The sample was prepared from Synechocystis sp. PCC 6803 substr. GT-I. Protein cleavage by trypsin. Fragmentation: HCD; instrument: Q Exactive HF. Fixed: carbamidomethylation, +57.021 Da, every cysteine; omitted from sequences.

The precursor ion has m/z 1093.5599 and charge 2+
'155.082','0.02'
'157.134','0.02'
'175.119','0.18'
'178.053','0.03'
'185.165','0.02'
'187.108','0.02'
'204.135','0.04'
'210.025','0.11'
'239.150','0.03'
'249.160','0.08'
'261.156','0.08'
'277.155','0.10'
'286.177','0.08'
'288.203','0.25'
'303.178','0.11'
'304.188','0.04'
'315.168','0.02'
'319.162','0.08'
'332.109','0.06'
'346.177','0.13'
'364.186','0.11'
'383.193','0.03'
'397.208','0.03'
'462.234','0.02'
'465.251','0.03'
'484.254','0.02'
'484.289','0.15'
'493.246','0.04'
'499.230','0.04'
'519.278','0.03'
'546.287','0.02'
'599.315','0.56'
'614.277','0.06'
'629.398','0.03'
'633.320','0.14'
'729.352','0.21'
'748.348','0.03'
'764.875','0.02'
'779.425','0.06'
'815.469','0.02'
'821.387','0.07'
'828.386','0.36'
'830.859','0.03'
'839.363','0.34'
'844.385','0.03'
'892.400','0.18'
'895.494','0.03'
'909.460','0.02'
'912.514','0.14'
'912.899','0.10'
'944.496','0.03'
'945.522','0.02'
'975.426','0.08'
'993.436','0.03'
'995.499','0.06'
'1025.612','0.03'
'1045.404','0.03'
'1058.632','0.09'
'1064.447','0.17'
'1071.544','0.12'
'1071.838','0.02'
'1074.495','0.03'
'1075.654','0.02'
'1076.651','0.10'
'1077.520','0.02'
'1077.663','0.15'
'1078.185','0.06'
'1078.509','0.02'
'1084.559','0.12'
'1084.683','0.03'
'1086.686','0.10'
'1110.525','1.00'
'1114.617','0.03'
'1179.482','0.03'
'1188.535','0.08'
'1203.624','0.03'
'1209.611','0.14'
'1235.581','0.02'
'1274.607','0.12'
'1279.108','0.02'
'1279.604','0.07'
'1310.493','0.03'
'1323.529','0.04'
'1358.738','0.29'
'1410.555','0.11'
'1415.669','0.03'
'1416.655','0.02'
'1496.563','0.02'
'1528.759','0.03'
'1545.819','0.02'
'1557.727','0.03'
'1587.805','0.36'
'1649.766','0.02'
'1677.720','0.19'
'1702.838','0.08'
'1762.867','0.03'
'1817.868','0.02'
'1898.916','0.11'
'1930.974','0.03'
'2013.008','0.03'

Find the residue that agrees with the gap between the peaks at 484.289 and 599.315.
Spacing 115.026 -> aspartate (D), residue mass 115.027.

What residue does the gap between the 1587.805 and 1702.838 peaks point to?
The gap comes to 115.033. The residue that fits is aspartate (D), residue mass 115.027.

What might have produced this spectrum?
VRIDDGGDTTMLPGELVELR
Reliability: high

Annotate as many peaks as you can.
175.119: y(1); 288.203: y(2); 629.398: y(5); 815.469: y(7); 912.514: y(8); 1025.612: y(9); 1358.738: y(12); 1587.805: y(15); 1702.838: y(16); 1817.868: y(17); 484.289: b(4); 599.315: b(5); 828.386: b(8); 1274.607: b(12); 1557.727: b(15); 1898.916: b(18); 895.494: y(8)-NH3; 239.150: b(2)-NH3; 1084.559: parent-H2O++; 397.208: int LPGE

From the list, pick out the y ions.
y1, y2, y5, y7, y8, y9, y12, y15, y16 and y17.

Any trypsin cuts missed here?
1, after R2.

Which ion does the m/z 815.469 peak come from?
The peak at m/z 815.469 is y(7): the last 7 residues (GELVELR), charge 1+.

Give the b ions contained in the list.
b4, b5, b8, b12, b15 and b18.